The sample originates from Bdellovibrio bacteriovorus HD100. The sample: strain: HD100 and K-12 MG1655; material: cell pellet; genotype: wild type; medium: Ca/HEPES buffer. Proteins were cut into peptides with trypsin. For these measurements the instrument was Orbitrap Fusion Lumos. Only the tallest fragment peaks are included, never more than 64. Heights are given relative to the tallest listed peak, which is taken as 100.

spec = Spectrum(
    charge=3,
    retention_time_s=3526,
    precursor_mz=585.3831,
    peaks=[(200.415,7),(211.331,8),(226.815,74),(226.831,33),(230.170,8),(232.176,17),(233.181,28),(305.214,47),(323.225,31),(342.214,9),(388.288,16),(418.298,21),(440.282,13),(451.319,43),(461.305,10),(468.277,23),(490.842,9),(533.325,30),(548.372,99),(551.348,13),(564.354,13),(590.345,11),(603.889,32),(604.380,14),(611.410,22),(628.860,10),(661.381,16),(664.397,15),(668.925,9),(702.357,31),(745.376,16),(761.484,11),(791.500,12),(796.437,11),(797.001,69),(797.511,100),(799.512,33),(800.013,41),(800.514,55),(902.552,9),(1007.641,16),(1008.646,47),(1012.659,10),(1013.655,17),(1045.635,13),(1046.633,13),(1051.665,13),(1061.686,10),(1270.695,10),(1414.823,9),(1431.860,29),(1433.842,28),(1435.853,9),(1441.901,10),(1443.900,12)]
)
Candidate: [+304.2071]-LDAGLK[+304.2071]PK[+304.2071] [0.98]
Formula: C62[13C]21H143N13[15N]6O20 | Calculated monoisotopic mass: 1753.1283 Da | Share of listed intensity explained: 25% | Bond coverage: 6 of 7 | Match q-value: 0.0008 | Species: Bdellovibrio bacteriovorus | Measured neutral mass: 1753.127 Da | Residues whose order the peaks leave open: A3-G4
Annotation:
y2+	548.372
tag ion	305.214
y1+	451.319
b6++	603.889
b2+	533.325
y6++	611.410
b1+	418.298
b4+	661.381
y3++	490.842
y7++	668.925